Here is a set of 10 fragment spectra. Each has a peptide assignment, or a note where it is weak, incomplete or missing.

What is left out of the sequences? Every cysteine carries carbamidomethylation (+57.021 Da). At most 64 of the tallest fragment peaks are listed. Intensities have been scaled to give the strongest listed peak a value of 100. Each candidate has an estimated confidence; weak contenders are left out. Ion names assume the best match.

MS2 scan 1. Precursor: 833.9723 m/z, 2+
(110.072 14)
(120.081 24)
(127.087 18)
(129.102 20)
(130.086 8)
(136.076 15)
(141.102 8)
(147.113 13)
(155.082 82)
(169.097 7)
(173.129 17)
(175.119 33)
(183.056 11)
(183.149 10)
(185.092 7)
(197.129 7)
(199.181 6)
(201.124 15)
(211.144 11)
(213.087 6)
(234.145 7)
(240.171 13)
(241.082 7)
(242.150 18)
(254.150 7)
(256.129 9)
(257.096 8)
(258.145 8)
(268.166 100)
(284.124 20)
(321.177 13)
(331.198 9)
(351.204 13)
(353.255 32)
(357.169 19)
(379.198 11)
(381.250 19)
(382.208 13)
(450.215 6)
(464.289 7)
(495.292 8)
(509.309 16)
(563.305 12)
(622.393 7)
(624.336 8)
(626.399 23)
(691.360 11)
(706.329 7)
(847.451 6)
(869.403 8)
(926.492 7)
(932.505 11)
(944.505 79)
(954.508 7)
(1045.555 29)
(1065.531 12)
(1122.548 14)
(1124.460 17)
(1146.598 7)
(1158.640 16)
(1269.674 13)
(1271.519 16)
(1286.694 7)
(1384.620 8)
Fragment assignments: 147.11: y1 +K, 234.15: y2 +S, 321.18: y3 +S, 450.22: y4 +E, 563.31: y5 +L, 691.36: y6 +Q, 847.45: y8 +GV, 944.51: y9 +P, 1045.56: y10 +T, 1158.64: y11 +L, 1286.69: y12 +Q, 155.08: b2 +PG, 268.17: b3 +L, 381.25: b4 +I, 509.31: b5 +Q, 622.39: b6 +L, 129.10: y1-H2O, 130.09: y1-NH3, 926.49: y9-H2O, 1269.67: y12-NH3, 127.09: a2, 240.17: a3, 353.26: a4, 242.15: int IQ, 254.15: int PGV, 256.13: int TPG, 382.21: int PGVQ, 495.29: int PGVQL, 624.34: int PGVQLE
Rank 1: PGLIQLTPGVQLESSK
How sure: 99%
Bonds covered: 13 of 15 | Order not shown by the fragments: P1-G2, G9-V10

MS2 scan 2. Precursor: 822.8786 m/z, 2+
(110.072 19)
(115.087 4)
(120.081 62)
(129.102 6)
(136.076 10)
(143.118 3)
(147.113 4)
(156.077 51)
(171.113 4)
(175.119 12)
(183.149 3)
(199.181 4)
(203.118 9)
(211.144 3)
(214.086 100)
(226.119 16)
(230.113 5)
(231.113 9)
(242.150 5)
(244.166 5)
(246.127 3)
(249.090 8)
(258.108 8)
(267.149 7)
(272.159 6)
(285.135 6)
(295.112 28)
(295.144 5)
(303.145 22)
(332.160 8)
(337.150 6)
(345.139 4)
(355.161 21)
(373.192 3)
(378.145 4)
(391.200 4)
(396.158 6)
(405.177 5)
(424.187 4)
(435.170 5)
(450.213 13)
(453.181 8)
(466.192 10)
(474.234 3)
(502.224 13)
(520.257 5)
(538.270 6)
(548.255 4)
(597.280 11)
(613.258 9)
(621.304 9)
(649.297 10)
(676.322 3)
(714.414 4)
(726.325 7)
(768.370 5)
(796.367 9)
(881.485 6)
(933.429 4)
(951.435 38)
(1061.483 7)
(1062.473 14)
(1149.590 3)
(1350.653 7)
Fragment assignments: 156.08: y1 +H, 303.15: y2 +F, 450.21: y3 +F, 597.28: y4 +F, 726.33: y5 +E, 951.44: y7 +PQ, 1350.65: y11, 295.11: b2 +FM(+15.99), 396.16: b3 +T, 453.18: b4 +G, 285.14: y2-H2O, 933.43: y7-H2O, 1061.48: y8-H2O, 1062.47: y8-NH3, 231.11: b2-CH4SO, 332.16: b3-CH4SO, 378.15: b3-H2O, 435.17: b4-H2O, 548.26: b5-H2O, 143.12: int GI-CO, 171.11: int GI, 226.12: int QP, 230.11: int QE-CO, 242.15: int IQ, 249.09: int M(+15.99)T, 258.11: int QE, 267.15: int FF-CO, 272.16: int TGI, 295.14: int FF, 337.15: int PQE-H2O, 355.16: int PQE, 405.18: int QEF, 424.19: int EFF, 649.30: int PQEFF, 796.37: int PQEFFF, 110.07: imm(H), 120.08: imm(F)
Rank 1: FM(+15.99)TGIQPQEFFFH
How sure: 99%
Bonds covered: 9 of 12 | Order not shown by the fragments: F1-M2, I5-Q6, P7-Q8

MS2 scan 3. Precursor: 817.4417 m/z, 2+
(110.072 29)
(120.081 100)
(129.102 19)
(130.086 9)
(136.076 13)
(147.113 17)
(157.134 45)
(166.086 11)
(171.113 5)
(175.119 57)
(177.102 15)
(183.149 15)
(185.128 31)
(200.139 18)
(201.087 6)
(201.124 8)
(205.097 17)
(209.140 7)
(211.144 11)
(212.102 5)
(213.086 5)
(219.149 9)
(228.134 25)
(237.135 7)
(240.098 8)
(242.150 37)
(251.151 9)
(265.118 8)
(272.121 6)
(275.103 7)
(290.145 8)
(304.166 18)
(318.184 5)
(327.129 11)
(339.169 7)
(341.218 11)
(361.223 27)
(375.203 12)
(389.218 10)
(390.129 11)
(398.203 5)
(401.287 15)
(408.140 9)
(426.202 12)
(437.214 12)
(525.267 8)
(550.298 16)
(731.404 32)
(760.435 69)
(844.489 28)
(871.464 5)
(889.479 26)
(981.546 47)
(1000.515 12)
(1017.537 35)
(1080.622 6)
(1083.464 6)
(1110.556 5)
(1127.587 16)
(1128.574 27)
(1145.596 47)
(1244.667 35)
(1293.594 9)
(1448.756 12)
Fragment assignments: 175.12: y1 +R, 290.15: y2 +D, 437.21: y3 +F, 550.30: y4 +L, 760.44: y6 +PI, 889.48: y7 +E, 1017.54: y8 +Q, 1145.60: y9 +Q, 1244.67: y10 +V, 1448.76: y12 +GF, 185.13: b2 +AI, 242.15: b3 +G, 389.22: b4 +F, 871.46: y7-H2O, 1000.52: y8-NH3, 1127.59: y9-H2O, 1128.57: y9-NH3, 157.13: a2, 361.22: a4, 171.11: int IG, 177.10: int GF-CO, 183.15: int PI-CO, 200.14: int VQ-CO, 205.10: int GF, 211.14: int PI, 228.13: int VQ, 304.17: int GFV, 375.20: int FVQ, 120.08: imm(F)
Rank 1: AIGFVQQEPILFDR selected as M+1
How sure: 99%
Bonds covered: 11 of 13 | Order not shown by the fragments: A1-I2, P9-I10

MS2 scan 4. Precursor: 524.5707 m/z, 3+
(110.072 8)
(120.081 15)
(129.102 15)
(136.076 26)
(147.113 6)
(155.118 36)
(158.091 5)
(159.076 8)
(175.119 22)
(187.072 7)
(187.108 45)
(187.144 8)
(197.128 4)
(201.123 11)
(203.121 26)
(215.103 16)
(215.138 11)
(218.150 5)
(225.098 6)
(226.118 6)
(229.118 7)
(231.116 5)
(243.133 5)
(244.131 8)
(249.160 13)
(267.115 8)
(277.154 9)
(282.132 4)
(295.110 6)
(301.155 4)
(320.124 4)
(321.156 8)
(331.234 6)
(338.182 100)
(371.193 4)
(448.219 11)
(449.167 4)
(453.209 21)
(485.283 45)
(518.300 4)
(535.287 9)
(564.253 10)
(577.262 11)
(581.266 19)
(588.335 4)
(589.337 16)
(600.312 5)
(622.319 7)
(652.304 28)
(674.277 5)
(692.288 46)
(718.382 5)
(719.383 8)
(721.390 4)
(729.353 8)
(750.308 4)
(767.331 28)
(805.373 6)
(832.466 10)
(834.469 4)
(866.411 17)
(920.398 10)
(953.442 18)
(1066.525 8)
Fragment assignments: 175.12: y1 +R, 338.18: y2 +Y, 453.21: y3 +D, 581.27: y4 +Q, 652.30: y5 +A, 767.33: y6 +D, 244.13: b2 +KN(+0.98), 448.22: b4 +GF, 577.26: b5 +E, 692.29: b6 +D, 805.37: b7 +L, 920.40: b8 +D, 158.09: y1-NH3, 321.16: y2-NH3, 282.13: y4-H2O++, 750.31: y6-NH3, 226.12: b2-H2O, 674.28: b6-H2O, 159.08: int DA-CO, 187.07: int DA, 201.12: int DL-CO, 229.12: int DL, 320.12: int N(+0.98)GF, 449.17: int N(+0.98)GFE, 120.08: imm(F), 136.08: imm(Y)
Rank 1: KN(+0.98)GFEDLDAQDYR
How sure: 98%
Bonds covered: 10 of 12 | Order not shown by the fragments: K1-N2, G3-F4

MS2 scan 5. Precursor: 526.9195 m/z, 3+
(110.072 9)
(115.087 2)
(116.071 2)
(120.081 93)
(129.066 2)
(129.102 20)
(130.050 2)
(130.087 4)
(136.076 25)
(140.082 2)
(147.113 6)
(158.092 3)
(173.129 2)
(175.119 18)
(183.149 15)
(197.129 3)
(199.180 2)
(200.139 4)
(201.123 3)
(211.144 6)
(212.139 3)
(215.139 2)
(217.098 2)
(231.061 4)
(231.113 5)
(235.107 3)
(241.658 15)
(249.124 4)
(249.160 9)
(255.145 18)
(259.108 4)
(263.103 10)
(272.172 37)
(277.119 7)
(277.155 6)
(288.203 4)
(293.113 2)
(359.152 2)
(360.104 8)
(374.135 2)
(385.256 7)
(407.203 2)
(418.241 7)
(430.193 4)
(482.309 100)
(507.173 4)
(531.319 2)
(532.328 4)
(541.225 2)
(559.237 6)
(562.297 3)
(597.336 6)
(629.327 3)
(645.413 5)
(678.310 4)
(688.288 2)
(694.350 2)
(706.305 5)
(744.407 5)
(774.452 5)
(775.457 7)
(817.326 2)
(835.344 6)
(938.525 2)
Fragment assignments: 175.12: y1 +R, 272.17: y2 +P, 385.26: y3 +I, 482.31: y4 +P, 241.66: y4++, 597.34: y5 +D, 744.41: y6 +F, 200.14: b2 +AK, 430.19: b4 +DD, 559.24: b5 +E, 706.31: b6 +F, 835.34: b7 +E, 158.09: y1-NH3, 255.15: y2-NH3, 541.23: b5-H2O, 688.29: b6-H2O, 678.31: a6, 183.15: int PI-CO, 211.14: int PI, 231.06: int DD, 235.11: int FD-CO, 249.12: int EF-CO, 259.11: int EF-H2O, 263.10: int FD, 277.12: int EF, 360.10: int DDE, 507.17: int DDEF, 120.08: imm(F)
Rank 1: AKDDEFEFDPIPR
How sure: 99%
Bonds covered: 10 of 12 | From protein: 18S rRNA (pseudouridine-N1)-methyltransferase (LOC118262570, A0A2H1W0H8) | Position in protein: 9-21 | Order not shown by the fragments: A1-K2

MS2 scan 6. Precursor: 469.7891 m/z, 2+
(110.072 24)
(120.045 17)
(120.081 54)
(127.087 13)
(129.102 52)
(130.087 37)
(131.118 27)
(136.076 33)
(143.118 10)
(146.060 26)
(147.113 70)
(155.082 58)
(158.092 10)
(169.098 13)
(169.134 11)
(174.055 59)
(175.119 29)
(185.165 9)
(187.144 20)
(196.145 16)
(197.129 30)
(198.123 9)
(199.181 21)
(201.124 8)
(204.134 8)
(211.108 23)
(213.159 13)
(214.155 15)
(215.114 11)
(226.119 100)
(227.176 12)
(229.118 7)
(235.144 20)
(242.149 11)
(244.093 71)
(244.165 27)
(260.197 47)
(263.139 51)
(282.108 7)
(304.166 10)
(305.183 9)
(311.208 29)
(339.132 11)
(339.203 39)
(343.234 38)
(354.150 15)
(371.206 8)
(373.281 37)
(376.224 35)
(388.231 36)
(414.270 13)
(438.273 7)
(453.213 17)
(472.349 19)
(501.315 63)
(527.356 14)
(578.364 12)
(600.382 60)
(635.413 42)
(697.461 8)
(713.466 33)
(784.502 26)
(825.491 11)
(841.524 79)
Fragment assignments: 147.11: y1 +K, 260.20: y2 +L, 373.28: y3 +L, 472.35: y4 +V, 635.41: y5 +Y, 825.49: y6 +W(+3.99), 304.17: b2 +LW(+3.99), 129.10: y1-H2O, 130.09: y1-NH3, 136.08: imm(Y)
Rank 1: LW(+3.99)YVLLK
How sure: 90%
Bonds covered: 6 of 6 | Order not shown by the fragments: none

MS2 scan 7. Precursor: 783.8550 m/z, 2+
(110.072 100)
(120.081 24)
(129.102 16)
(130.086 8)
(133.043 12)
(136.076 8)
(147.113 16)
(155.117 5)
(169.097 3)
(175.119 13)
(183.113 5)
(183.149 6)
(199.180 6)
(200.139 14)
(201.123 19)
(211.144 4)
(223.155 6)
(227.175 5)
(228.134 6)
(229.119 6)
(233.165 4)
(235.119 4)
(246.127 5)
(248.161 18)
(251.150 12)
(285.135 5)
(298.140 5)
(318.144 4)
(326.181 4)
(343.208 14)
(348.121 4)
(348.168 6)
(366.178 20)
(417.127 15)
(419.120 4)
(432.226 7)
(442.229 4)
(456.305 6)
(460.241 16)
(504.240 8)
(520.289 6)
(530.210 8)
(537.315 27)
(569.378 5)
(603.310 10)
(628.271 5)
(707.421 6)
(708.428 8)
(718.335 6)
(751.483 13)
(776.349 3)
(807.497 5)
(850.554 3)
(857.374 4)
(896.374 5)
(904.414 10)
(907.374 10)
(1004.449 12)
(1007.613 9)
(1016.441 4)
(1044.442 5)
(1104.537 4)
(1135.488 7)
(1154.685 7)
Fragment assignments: 432.23: y3 +HLY, 229.12: b2 +DL, 366.18: b3 +H, 628.27: b5 +FD, 857.37: b7 +TQ, 1004.45: b8 +F, 1135.49: b9 +M, 348.17: b3-H2O, 201.12: a2, 110.07: imm(H), 120.08: imm(F), 136.08: imm(Y)
Rank 1: DLHFDTQFMHLY
How sure: 60%
Lower-ranked matches: another sequence or form (40%)

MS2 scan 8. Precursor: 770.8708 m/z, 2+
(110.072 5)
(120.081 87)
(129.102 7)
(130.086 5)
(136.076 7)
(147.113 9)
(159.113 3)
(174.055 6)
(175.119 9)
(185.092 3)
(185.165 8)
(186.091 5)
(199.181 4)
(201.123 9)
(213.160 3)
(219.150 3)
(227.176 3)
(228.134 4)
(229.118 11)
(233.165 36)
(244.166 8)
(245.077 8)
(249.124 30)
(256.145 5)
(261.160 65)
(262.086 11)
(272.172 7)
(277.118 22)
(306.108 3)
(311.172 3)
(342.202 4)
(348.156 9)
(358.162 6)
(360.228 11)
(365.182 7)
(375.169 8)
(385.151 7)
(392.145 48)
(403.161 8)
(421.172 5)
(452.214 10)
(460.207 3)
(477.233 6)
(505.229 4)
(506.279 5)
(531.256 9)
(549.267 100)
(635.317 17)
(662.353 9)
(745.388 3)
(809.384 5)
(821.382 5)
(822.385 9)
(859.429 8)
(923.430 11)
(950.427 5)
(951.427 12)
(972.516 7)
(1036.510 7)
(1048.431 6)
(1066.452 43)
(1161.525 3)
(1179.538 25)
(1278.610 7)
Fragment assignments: 147.11: y1 +K, 365.18: y2 +W(+31.99), 452.21: y3 +S, 549.27: y4 +P, 662.35: y5 +I, 809.38: y6 +M(+15.99), 923.43: y7 +N, 1036.51: y8 +L, 277.12: b2 +FE, 392.15: b3 +D, 505.23: b4 +L, 129.10: y1-H2O, 130.09: y1-NH3, 348.16: y2-NH3, 531.26: y4-H2O, 745.39: y6-CH4SO, 859.43: y7-CH4SO, 972.52: y8-CH4SO, 249.12: a2, 477.23: a4, 185.09: int PS, 199.18: int LL-CO, 201.12: int DL-CO, 227.18: int LL, 228.13: int LN, 229.12: int DL, 245.08: int ED, 262.09: int NM(+15.99), 306.11: int SW(+31.99), 342.20: int DLL, 358.16: int EDL, 375.17: int LNM(+15.99), 385.15: int PSW(+31.99)-H2O, 403.16: int PSW(+31.99), 120.08: imm(F)
Rank 1: FEDLLNM(+15.99)IPSW(+31.99)K
How sure: 90%
Bonds covered: 10 of 11 | Order not shown by the fragments: F1-E2

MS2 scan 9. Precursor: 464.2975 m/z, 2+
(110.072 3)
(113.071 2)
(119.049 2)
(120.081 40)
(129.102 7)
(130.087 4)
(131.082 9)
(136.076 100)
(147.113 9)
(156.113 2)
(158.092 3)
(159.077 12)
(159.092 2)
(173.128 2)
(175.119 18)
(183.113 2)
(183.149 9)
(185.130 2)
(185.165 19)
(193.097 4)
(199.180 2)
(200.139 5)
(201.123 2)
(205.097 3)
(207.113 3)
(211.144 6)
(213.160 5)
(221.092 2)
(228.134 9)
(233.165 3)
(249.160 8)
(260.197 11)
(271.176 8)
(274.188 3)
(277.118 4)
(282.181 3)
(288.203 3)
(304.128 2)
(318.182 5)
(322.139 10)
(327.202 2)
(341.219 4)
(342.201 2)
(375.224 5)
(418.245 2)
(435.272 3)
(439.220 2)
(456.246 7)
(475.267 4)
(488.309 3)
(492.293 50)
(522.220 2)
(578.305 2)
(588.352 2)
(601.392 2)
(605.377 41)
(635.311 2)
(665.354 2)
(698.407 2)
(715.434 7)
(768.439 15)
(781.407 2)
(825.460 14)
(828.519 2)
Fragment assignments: 147.11: y1 +K, 260.20: y2 +I, 375.22: y3 +D, 488.31: y4 +I, 601.39: y5 +L, 715.43: y6 +N, 828.52: y7 +L, 213.16: b2 +VL, 327.20: b3 +N, 129.10: y1-H2O, 130.09: y1-NH3, 698.41: y6-NH3, 185.17: a2
Rank 1: VLNLIDIK
How sure: 90%
Bonds covered: 7 of 7 | Order not shown by the fragments: none

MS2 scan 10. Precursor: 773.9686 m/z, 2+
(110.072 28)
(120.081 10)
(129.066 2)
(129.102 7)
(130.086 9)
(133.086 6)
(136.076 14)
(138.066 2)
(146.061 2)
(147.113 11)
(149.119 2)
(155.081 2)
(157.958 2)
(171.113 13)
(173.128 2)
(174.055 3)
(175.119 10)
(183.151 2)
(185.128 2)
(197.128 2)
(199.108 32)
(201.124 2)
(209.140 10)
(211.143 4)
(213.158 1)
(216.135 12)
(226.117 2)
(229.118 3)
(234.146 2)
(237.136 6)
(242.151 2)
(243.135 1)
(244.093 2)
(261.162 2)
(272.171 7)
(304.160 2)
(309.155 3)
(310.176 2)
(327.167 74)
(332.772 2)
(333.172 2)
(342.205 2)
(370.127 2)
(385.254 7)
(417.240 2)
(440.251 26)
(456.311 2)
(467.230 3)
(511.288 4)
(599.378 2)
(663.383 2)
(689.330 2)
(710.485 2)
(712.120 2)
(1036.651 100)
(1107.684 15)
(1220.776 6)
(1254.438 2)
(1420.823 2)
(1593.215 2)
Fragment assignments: 175.12: y1 +R, 272.17: y2 +P, 385.25: y3 +L, 1036.65: y10, 1107.68: y11 +A, 1220.78: y12 +L, 199.11: b2 +(+27.99)-GL, 327.17: b3 +Q, 440.25: b4 +L, 511.29: b5 +A, 309.16: b3-H2O, 171.11: a2, 183.15: int LP-CO, 185.13: int LA, 211.14: int LP, 213.16: int LV, 242.15: int LQ
Rank 1: (+27.99)-GLQLAPSAALLVLPR
How sure: 90%
Bonds covered: 7 of 14 | Order not shown by the fragments: G1-L2, P6-V12

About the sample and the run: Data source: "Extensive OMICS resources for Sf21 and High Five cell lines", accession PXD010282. Species listed for the study: Spodoptera frugiperda and Trichoplusia ni. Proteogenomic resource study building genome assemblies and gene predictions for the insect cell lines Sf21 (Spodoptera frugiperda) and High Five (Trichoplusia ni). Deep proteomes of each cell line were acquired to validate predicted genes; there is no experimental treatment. Enzyme: trypsin. Fragment m/z values are singly charged equivalents where a charge could be assigned, and as recorded otherwise.